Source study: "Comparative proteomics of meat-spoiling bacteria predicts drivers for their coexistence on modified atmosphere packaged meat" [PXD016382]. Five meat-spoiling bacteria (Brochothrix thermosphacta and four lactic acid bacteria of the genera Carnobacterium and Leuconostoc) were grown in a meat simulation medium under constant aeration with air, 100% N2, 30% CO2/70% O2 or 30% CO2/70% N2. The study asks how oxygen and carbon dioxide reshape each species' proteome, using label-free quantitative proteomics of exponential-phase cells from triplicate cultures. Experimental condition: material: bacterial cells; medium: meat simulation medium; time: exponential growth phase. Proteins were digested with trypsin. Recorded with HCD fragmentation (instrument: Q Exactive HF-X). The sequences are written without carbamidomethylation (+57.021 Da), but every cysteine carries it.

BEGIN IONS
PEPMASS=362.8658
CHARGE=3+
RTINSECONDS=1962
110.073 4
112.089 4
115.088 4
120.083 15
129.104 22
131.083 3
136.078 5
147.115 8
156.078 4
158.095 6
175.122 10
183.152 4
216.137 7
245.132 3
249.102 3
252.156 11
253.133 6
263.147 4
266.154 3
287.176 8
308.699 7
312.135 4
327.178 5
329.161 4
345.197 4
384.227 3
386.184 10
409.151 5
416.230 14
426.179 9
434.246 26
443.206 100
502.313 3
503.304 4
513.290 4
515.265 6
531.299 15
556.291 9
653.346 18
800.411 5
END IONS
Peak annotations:
175.122,y1 +R
329.161,y3 +N[-17.0265]G
386.184,y4 +G
443.206,y5 +G
556.291,y6 +L
653.346,y7 +P
327.178,y7 2+
800.411,y8 +F
287.176,b3 +ASK
434.246,b4 +F
531.299,b5 +P
266.154,b5 2+
158.095,y1-NH3
312.135,y3-NH3
426.179,y5-NH3
513.290,b5-H2O
131.083,a2
503.304,a5
216.137,int(SK)
245.132,int(FP)
112.089,R-NH3 immonium
120.083,F immonium
Assignment: ASKFPLGGN[-17.0265]GR
Conf.: likely
Competing matches: none found